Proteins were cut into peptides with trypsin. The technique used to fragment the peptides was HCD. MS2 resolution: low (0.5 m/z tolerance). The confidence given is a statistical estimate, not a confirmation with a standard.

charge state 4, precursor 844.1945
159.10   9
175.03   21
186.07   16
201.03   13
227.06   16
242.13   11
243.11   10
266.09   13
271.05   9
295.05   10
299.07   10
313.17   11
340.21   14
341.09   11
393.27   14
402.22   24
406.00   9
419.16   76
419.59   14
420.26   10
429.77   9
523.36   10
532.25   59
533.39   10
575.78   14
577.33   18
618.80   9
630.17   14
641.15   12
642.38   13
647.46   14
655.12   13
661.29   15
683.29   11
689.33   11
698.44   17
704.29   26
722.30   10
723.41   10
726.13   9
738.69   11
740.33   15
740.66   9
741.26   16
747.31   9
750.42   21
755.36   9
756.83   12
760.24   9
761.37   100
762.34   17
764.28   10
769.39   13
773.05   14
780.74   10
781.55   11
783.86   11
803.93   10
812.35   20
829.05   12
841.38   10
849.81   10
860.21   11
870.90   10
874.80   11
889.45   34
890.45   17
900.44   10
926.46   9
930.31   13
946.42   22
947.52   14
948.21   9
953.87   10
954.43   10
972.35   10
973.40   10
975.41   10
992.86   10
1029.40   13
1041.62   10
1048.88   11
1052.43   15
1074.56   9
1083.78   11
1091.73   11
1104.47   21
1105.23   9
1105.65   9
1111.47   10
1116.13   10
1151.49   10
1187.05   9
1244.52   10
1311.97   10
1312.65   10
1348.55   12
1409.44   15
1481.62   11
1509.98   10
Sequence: IKANLLSPFGKNPELQVDFGTGTGQGGDIPFR 99%
Mods: none
Molecular formula: C152H237N41O46
Bond coverage: 14 of 31
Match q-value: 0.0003
Measured neutral mass: 3372.749 Da
Order not fixed by the main ion series: I1-K2, N4-S7, P8-G10, K11-N12, P13-E14, L15-T21, G22-T23, G27-D28, P30-F31
Explained peaks:
  175.03 y1
  242.13 b2
  313.17 b3
  419.16 y3
  532.25 y4
  533.39 y4 13C
  642.38 b12(2+)
  704.29 y6
  740.33 b7
  755.36 b14(2+)
  761.37 y7
  762.34 y7 13C
  812.35 y16(2+) or b15(2+)
  889.45 y8
  890.45 y8 13C
  946.42 y9
  947.52 y9 13C
  1029.40 y10-H2O
  1041.62 b10
  1104.47 y11
  1244.52 y13-H2O